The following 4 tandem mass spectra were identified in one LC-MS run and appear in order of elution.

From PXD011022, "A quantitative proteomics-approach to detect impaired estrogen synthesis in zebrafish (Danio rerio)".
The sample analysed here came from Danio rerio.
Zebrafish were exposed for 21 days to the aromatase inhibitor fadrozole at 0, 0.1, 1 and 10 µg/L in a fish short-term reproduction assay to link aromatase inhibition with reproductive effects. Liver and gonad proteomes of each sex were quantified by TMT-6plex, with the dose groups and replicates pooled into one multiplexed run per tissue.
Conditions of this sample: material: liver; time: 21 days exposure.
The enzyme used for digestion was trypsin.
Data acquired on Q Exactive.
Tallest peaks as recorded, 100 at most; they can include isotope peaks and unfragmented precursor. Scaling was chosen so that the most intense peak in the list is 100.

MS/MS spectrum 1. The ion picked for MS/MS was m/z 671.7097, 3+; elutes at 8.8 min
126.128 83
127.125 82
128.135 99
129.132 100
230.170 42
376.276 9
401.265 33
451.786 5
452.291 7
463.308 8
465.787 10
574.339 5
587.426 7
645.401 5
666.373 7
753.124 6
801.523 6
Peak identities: 376.276 y1+ +K[+229.1629], 463.308 y2+ +S, 587.426 b1+ +[+229.1629]-K[+229.1629], 801.523 b3+ +VD, 401.265 b3++, 465.787 b4++ +E, 574.339 y3-NH3+, 230.170 tag ion, 126.128 tag reporter, 127.125 tag reporter, 128.135 tag reporter, 129.132 tag reporter
Leading candidate: [+229.1629]-K[+229.1629]VDEFSGSNQSK[+229.1629]
Probability correct: 0.90

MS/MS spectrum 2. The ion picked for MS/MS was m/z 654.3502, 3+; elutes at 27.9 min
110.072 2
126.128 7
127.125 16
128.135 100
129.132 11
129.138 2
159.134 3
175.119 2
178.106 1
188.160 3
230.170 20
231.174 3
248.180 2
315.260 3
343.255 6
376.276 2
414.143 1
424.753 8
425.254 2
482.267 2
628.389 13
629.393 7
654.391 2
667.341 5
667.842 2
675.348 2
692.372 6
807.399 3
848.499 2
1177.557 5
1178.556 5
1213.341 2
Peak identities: 175.119 y1+ +R, 848.499 y5+, 424.753 y5++, 482.267 y6++ +D, 667.341 y10++, 343.255 b1+ +[+229.1629]-I, 628.389 b4+ +LGD, 315.260 a1+, 230.170 tag ion, 126.128 tag reporter, 127.125 tag reporter, 128.135 tag reporter, 129.132 tag reporter, 129.138 tag reporter, 231.174 tag ion isotope, 425.254 y5++ isotope, 629.393 b4+ isotope, 667.842 y10++ isotope
Leading candidate: [+229.1629]-ILGDPSADDMANK[+229.1629]R
Probability correct: 0.90

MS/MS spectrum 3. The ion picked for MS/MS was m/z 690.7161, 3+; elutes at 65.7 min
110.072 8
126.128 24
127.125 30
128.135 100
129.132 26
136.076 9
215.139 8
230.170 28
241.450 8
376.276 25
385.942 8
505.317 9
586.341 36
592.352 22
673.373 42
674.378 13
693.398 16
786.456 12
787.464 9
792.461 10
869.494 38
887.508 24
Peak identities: 376.276 y1+ +K[+229.1629], 505.317 y2+ +E, 592.352 y3+ +S, 693.398 y4+ +T, 792.461 y5+ +V, 586.341 b4+, 673.373 b5+ +S, 786.456 b6+ +L, 887.508 b7+ +T, 869.494 b7-H2O+, 215.139 int. LT, 136.076 immonium Y, 230.170 tag ion, 126.128 tag reporter, 127.125 tag reporter, 128.135 tag reporter, 129.132 tag reporter, 674.378 b5+ isotope, 787.464 b6+ isotope
Leading candidate: [+229.1629]-GVAESLTIYDVTSEK[+229.1629]
Probability correct: 0.99

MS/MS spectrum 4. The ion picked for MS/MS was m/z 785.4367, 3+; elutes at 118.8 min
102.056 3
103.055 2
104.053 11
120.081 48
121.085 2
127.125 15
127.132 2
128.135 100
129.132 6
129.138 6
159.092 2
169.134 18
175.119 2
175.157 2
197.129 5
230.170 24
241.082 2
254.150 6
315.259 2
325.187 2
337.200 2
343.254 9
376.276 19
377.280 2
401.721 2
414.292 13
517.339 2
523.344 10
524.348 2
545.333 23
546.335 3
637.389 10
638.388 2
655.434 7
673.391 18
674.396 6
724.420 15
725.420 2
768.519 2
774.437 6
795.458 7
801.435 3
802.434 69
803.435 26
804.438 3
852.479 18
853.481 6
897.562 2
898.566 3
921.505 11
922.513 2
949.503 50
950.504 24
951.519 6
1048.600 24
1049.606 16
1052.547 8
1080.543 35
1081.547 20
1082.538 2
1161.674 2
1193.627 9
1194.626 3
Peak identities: 376.276 y1+ +K[+229.1629], 523.344 y2+ +F, 637.389 y3+ +N, 724.420 y4+ +S, 795.458 y5+ +A, 852.479 y6+ +G, 1048.600 y8+ +PV, 1161.674 y9+ +L, 343.254 b1+ +[+229.1629]-L, 414.292 b2+ +A, 545.333 b3+ +M, 673.391 b4+ +Q, 802.434 b5+ +E, 949.503 b6+ +F, 1080.543 b7+ +M, 1193.627 b8+ +I, 315.259 a1+, 517.339 a3+, 774.437 a5+, 921.505 a6+, 1052.547 a7+, 169.134 int. PV-CO, 197.129 int. PV, 254.150 int. PVG, 325.187 int. PVGA, 102.056 immonium E, 104.053 immonium M, 120.081 immonium F, 230.170 tag ion, 127.125 tag reporter, 127.132 tag reporter, 128.135 tag reporter, 129.132 tag reporter, 129.138 tag reporter, 121.085 immonium F isotope, 377.280 y1+ isotope, 524.348 y2+ isotope, 546.335 b3+ isotope, 638.388 y3+ isotope, 674.396 b4+ isotope, 725.420 y4+ isotope, 803.435 b5+ isotope, 804.438 b5+ 2nd isotope, 853.481 y6+ isotope, 922.513 a6+ isotope, 950.504 b6+ isotope, 1049.606 y8+ isotope, 1081.547 b7+ isotope, 1194.626 b8+ isotope
Leading candidate: [+229.1629]-LAMQEFMILPVGASNFK[+229.1629]
Probability correct: 0.99